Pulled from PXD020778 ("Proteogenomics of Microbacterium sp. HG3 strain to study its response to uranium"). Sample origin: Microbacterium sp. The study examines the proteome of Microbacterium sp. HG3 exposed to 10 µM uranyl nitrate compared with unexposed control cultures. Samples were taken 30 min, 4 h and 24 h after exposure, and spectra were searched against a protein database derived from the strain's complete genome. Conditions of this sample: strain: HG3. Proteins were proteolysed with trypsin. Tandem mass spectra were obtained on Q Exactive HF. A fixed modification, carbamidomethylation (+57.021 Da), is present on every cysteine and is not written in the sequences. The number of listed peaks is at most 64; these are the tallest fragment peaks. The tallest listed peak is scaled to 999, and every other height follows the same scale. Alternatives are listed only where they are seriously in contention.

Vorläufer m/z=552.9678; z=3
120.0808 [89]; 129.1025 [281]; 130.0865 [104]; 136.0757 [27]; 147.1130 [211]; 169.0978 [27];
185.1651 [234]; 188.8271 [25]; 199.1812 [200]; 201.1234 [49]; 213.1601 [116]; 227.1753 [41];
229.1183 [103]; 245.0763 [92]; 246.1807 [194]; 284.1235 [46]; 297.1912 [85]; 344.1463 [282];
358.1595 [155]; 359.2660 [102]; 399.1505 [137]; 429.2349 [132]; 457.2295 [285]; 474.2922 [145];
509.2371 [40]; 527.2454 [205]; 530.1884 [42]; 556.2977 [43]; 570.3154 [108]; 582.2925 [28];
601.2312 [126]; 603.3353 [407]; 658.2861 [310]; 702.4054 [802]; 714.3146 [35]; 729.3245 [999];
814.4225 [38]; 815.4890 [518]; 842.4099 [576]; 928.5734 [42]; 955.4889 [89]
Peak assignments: y1 = 147.1130, y2 = 246.1807, y3 = 359.2660, y4 = 474.2922, y5 = 603.3353, y6 = 702.4054, y7 = 815.4890, y8 = 928.5734, b3 = 297.1912, b5 = 527.2454, b6 = 658.2861, b7 = 729.3245, b8 = 842.4099, b9 = 955.4889, y1-H2O = 129.1025, y1-NH3 = 130.0865, b5-H2O = 509.2371, internal PA = 169.0978, internal IV-CO = 185.1651, internal II-CO = 199.1812, internal VE-CO = 201.1234, internal IV = 213.1601, internal II = 227.1753, internal VE = 229.1183, internal ED = 245.0763, internal PAD = 284.1235, internal VED = 344.1463, internal EDL = 358.1595, internal PADD = 399.1505, internal IVED = 457.2295, internal PADDM = 530.1884, internal PADDMA = 601.2312
Potential peptides: {"KPADDMAIIVEDLVK": "99%"}
Molecular formula: C73H125N17O24S
Theoretical neutral mass: 1655.8804 Da
Matched intensity: 93%
Bond coverage: 11 of 14
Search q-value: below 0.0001
Precursor neutral mass: 1655.882 Da
Order not fixed by the main ion series: K1-A3